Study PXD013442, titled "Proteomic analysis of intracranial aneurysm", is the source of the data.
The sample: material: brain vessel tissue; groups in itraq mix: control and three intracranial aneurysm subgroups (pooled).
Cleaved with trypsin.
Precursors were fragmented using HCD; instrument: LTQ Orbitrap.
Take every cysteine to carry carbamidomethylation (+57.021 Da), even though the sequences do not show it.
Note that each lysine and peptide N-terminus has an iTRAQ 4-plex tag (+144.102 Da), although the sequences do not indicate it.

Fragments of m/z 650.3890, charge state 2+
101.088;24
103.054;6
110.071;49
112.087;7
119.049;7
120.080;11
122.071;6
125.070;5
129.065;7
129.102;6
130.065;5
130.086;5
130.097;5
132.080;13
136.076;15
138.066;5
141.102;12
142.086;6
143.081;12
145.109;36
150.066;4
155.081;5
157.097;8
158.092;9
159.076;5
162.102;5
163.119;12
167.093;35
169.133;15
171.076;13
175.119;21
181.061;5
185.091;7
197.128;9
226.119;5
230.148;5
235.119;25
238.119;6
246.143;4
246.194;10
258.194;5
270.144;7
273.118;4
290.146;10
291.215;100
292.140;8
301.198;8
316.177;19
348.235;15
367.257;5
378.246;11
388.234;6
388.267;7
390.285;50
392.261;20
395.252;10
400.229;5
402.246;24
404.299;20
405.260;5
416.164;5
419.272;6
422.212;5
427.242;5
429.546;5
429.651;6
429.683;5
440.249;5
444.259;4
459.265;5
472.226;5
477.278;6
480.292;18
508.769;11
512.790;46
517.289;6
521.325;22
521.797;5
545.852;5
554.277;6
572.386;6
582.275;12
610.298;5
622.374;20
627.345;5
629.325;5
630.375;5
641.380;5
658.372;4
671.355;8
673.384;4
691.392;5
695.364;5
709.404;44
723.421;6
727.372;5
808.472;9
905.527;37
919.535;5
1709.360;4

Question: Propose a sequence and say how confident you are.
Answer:
1. IHPVSTMVK [almost certain, 99%]

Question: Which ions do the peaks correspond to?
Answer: {"y1": 291.22, "y2": 390.29, "y3": 521.33, "y4": 622.37, "y5": 709.40, "y6": 808.47, "y7": 905.53, "y8²⁺": 521.80, "b1": 258.19, "b2": 395.25, "y5-H2O": 691.39, "y7-H2O²⁺": 444.26, "y8-H2O²⁺": 512.79, "a2": 367.26, "p-H2O²⁺": 641.38, "imm(H)": 110.07, "cleaved tag": 145.11}

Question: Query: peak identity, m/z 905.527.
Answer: That peak, m/z 905.527, is y7: the last 7 residues (PVSTMVK), charge 1+.

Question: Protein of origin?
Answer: L-lactate dehydrogenase B chain (LDHB, P07195), residues 271 to 279.

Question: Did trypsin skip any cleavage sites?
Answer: No.